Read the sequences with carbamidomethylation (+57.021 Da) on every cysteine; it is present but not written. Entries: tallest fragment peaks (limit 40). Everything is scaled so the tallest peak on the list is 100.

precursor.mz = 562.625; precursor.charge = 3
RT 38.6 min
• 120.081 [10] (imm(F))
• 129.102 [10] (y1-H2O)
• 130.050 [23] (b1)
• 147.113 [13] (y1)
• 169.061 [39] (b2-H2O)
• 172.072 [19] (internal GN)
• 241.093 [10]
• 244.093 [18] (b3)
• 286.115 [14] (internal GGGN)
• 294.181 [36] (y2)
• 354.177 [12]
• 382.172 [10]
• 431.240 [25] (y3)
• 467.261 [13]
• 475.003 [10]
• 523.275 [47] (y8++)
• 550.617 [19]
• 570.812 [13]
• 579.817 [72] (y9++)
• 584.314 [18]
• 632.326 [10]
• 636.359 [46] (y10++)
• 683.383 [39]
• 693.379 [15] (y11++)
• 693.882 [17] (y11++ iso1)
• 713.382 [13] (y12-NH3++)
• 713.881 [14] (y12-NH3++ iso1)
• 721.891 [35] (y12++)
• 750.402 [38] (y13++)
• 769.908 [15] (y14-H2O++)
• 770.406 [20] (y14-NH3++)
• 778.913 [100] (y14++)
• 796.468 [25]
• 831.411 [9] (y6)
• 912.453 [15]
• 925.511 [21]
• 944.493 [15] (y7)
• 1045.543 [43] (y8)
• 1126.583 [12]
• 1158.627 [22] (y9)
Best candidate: [+42.0106]-SGGGNLLTLERDHFK
Estimated confidence: firm, 99%
Monoisotopic mass: 1684.8533 Da
Bond coverage: 12 of 14
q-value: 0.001
Observed mass: 1684.853 Da
Order not fixed by the main ion series: E10-D12

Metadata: Proteolysis: trypsin. Source instrument: Q Exactive.